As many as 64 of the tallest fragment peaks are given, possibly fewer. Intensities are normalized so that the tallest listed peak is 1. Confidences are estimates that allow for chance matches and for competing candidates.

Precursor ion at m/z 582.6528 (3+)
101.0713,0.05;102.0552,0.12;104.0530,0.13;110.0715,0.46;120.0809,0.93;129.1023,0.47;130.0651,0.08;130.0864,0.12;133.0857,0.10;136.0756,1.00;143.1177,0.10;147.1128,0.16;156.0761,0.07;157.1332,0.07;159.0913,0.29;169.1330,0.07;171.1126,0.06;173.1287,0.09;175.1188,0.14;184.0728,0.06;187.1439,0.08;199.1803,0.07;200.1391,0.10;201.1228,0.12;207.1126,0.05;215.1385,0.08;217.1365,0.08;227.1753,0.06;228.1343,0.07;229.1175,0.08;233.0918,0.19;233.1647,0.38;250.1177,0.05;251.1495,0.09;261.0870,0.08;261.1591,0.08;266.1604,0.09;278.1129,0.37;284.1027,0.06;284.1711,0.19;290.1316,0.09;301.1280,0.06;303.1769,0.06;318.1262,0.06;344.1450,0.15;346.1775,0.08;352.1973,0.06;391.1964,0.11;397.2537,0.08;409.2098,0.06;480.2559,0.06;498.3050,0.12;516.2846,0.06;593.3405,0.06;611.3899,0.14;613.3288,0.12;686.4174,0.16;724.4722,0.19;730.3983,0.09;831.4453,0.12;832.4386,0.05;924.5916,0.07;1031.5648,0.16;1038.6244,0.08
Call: YNIMWNSILLTLHK
Estimated confidence: 99%
Modifications: none
Monoisotopic mass: 1744.9334 Da
Share of listed intensity explained: 46%
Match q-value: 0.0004
Neutral mass: 1744.937 Da
Fragment ions:
ion	m/z
y1	147.1128
y2	284.1711
y3	397.2537
y4	498.3050
y5	611.3899
y6	724.4722
y8	924.5916
y9	1038.6244
b2	278.1129
b3	391.1964
y1-H2O	129.1023
y1-NH3	130.0864
y2-H2O	266.1604
b2-NH3	261.0870
a2	250.1177
internal TLH	352.1973
M immonium	104.0530
H immonium	110.0715
Y immonium	136.0756
W immonium	159.0913

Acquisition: Source organism: Drosophila melanogaster. The digest was prepared with trypsin. Recorded with HCD fragmentation (instrument: Q Exactive).